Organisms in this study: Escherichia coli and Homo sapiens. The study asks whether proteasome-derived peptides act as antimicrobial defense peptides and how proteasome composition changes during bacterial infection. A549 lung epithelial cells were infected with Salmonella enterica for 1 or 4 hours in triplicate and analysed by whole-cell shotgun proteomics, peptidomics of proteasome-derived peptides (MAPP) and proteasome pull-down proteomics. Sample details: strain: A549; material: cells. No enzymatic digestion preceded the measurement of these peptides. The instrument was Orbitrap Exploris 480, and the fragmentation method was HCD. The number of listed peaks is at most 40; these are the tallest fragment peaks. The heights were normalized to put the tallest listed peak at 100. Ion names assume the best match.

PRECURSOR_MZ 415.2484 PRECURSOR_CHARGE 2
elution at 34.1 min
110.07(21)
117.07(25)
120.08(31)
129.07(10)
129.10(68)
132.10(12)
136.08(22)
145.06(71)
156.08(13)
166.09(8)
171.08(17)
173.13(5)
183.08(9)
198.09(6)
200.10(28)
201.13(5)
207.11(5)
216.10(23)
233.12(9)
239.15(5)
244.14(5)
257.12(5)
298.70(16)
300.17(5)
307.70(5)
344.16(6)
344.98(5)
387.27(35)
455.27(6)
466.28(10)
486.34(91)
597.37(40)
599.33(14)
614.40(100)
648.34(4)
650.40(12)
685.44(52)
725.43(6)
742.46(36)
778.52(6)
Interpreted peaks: y1 (132.10), y3 (387.27), y4 (486.34), y5 (614.40), y5++ (307.70), y6 (685.44), y7 (742.46), b2 (145.06), b3 (216.10), b4 (344.16), b6 (599.33), b6++ (300.17), y5-NH3 (597.37), y7-NH3 (725.43), b3-H2O (198.09), a2 (117.07), GA internal (129.07), AQ internal (200.10), GAQ internal (257.12)
ID: SGAQVRVL 99%
Mods: none
Molecular formula: C35H64N12O11
Theoretical neutral mass: 828.4818 Da
Mass error: +0.6 ppm
Matched intensity: 67%
Protein: Elongation factor 1-gamma (EEF1G, P26641)
Location: 25-32